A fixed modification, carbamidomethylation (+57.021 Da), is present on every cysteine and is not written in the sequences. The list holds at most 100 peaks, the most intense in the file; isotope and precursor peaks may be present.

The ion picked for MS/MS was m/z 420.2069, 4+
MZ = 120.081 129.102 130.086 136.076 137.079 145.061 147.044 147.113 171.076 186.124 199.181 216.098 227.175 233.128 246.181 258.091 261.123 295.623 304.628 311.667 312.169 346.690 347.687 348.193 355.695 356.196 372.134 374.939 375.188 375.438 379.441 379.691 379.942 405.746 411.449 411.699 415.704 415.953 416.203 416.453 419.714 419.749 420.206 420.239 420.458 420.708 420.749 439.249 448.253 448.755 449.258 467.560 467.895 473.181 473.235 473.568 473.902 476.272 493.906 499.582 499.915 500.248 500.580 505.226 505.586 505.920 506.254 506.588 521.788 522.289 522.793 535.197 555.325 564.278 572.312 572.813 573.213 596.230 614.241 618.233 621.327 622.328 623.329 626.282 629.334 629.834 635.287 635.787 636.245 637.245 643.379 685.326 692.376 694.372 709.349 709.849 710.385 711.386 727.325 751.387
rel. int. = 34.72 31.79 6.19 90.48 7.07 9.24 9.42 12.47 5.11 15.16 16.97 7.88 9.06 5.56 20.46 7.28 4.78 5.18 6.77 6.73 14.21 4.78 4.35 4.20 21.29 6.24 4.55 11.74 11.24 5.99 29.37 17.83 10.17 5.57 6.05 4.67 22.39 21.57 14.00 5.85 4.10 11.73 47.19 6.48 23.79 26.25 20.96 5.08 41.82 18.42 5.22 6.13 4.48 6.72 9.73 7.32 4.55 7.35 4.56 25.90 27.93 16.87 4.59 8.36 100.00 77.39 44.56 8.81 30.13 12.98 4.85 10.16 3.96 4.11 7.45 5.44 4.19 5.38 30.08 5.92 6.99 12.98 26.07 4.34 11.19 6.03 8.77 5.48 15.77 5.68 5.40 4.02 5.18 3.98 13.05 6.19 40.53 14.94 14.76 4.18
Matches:
  YPCNTFGKPHTEVK: near certain, 99%
Theoretical neutral mass: 1676.7981 Da | Matched intensity: 72% | Bond coverage: 10 of 13 | Observed mass: 1676.798 Da
Peak assignments: y1 +K at 147.113; y2 +V at 246.181; y4 +TE at 476.272; y6 +PH at 710.385; y6 2+ at 355.695; y8 2+ +GK at 448.253; y9 2+ +F at 521.788; y10 2+ +T at 572.312; y11 2+ +N at 629.334; y12 2+ +C at 709.349; y12 3+ at 473.235; y13 3+ +P at 505.586; y13 4+ at 379.441; b2 +YP at 261.123; b4 +CN at 535.197; b5 +T at 636.245; y1-H2O at 129.102; y1-NH3 at 130.086; y6-H2O at 692.376; y6-H2O 2+ at 346.690; y8-H2O 2+ at 439.249; b5-H2O at 618.233; a2 at 233.128; precursor-H2O 4+ at 415.704; precursor-NH3 4+ at 415.953; precursor 4+ at 420.206; GK internal at 186.124; NT internal at 216.098; PC internal at 258.091; PCN internal at 372.134; GKPH internal at 420.239; PCNT internal at 473.181; PHTEV internal at 564.278; imm F at 120.081; imm Y at 136.076; imm Y iso1 at 137.079; y6 2+ iso1 at 356.196; y13 4+ iso1 at 379.691; y13 4+ iso2 at 379.942; precursor-NH3 4+ iso1 at 416.203; precursor-NH3 4+ iso2 at 416.453; precursor 4+ iso1 at 420.458; precursor 4+ iso2 at 420.708; y8 2+ iso1 at 448.755; y8 2+ iso2 at 449.258; y12 3+ iso1 at 473.568; y12 3+ iso2 at 473.902; y13 3+ iso1 at 505.920; y13 3+ iso2 at 506.254; y13 3+ iso3 at 506.588; y9 2+ iso1 at 522.289; y9 2+ iso2 at 522.793; y10 2+ iso1 at 572.813; y11 2+ iso1 at 629.834; b5 iso1 at 637.245; y12 2+ iso1 at 709.849; y6 iso1 at 711.386

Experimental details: Fragmentation | HCD. The peptides are synthetic standards.